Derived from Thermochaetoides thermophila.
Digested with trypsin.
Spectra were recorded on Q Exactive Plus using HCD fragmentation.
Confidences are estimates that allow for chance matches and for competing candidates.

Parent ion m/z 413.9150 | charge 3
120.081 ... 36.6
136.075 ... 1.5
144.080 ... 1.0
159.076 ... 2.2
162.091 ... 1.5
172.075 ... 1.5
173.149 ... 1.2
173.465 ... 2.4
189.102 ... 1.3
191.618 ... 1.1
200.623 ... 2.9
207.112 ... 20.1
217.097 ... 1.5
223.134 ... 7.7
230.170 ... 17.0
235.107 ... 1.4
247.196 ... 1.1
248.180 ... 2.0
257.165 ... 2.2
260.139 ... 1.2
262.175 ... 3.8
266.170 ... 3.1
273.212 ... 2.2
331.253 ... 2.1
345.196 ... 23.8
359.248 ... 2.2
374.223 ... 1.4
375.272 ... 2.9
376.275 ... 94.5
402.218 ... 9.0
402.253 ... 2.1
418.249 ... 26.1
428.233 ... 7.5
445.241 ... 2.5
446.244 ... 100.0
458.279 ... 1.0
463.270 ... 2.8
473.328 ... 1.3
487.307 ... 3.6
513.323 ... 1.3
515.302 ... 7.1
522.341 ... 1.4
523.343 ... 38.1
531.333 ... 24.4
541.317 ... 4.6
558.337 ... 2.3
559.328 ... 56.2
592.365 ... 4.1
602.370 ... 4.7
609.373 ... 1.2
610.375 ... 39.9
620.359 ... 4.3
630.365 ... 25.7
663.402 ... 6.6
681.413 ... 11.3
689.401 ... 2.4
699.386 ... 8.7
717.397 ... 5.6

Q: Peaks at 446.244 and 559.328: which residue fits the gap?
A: Gap: 113.084 | Match: leucine or isoleucine (L/I) | Residue mass: 113.084

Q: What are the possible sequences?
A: (+229.16)-DTIASFK(+229.16)
How sure: confident
Could also be: n/a

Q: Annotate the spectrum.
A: 120.081 is imm. F, 159.076 is internal AS, 207.112 is internal SF-CO, 217.097 is internal SF-H2O, 230.170 is tag ion, 235.107 is internal SF, 262.175 is y2++, 345.196 is b1+, 359.248 is y1-NH3+, 376.275 is y1+, 418.249 is a2+, 428.233 is b2-H2O+, 446.244 is b2+, 523.343 is y2+, 531.333 is a3+, 541.317 is b3-H2O+, 559.328 is b3+, 592.365 is y3-H2O+, 602.370 is a4+, 610.375 is y3+, 630.365 is b4+, 663.402 is y4-H2O+, 681.413 is y4+, 689.401 is a5+, 699.386 is b5-H2O+, 717.397 is b5+

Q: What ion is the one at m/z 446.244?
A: m/z: 446.244 | Ion: b2+ | Description: the first 2 residues (DT), charge 1+